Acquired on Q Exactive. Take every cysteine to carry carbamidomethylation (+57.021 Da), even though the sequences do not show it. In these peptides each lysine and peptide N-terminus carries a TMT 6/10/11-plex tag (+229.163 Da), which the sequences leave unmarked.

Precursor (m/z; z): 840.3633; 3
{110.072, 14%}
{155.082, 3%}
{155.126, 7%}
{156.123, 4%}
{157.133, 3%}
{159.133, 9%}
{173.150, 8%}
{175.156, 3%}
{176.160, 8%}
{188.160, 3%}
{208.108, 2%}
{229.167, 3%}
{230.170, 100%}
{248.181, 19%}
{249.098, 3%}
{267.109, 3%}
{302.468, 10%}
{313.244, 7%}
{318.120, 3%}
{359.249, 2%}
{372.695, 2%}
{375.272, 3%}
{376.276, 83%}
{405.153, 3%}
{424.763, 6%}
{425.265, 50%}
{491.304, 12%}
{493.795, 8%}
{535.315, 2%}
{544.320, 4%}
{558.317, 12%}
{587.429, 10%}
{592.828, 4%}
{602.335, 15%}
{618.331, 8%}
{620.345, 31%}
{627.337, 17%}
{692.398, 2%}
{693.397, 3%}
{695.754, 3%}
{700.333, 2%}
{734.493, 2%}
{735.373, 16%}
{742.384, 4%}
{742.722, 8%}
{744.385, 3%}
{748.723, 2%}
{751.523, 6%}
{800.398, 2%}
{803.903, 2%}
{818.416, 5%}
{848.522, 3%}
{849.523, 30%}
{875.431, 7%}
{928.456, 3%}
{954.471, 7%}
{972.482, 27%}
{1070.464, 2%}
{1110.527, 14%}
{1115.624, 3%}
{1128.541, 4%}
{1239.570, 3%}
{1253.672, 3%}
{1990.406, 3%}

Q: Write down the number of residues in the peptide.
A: 14 residues in total.

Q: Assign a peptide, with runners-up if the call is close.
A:
1. KFDHES(+79.97)S(+79.97)PGT(+79.97)DEDK (0.99)

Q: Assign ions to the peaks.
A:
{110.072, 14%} immonium H
{155.082, 3%} internal PG
{155.126, 7%} unassigned
{156.123, 4%} unassigned
{157.133, 3%} unassigned
{159.133, 9%} unassigned
{173.150, 8%} unassigned
{175.156, 3%} unassigned
{176.160, 8%} unassigned
{188.160, 3%} unassigned
{208.108, 2%} unassigned
{229.167, 3%} unassigned
{230.170, 100%} whole tag
{248.181, 19%} unassigned
{249.098, 3%} internal HE-H2O
{267.109, 3%} internal HE
{302.468, 10%} unassigned
{313.244, 7%} unassigned
{318.120, 3%} unassigned
{359.249, 2%} y1-NH3
{372.695, 2%} unassigned
{375.272, 3%} unassigned
{376.276, 83%} y1
{405.153, 3%} unassigned
{424.763, 6%} unassigned
{425.265, 50%} b3²⁺
{491.304, 12%} y2
{493.795, 8%} b4²⁺
{535.315, 2%} unassigned
{544.320, 4%} unassigned
{558.317, 12%} b5²⁺
{587.429, 10%} b1
{592.828, 4%} b6-H3PO4²⁺
{602.335, 15%} y3-H2O
{618.331, 8%} unassigned
{620.345, 31%} y3
{627.337, 17%} unassigned
{692.398, 2%} unassigned
{693.397, 3%} unassigned
{695.754, 3%} unassigned
{700.333, 2%} unassigned
{734.493, 2%} b2
{735.373, 16%} y4
{742.384, 4%} unassigned
{742.722, 8%} unassigned
{744.385, 3%} unassigned
{748.723, 2%} unassigned
{751.523, 6%} unassigned
{800.398, 2%} unassigned
{803.903, 2%} unassigned
{818.416, 5%} y5-H3PO4
{848.522, 3%} unassigned
{849.523, 30%} b3
{875.431, 7%} y6-H3PO4
{928.456, 3%} unassigned
{954.471, 7%} unassigned
{972.482, 27%} y7-H3PO4
{1070.464, 2%} y7
{1110.527, 14%} unassigned
{1115.624, 3%} b5
{1128.541, 4%} unassigned
{1239.570, 3%} unassigned
{1253.672, 3%} unassigned
{1990.406, 3%} unassigned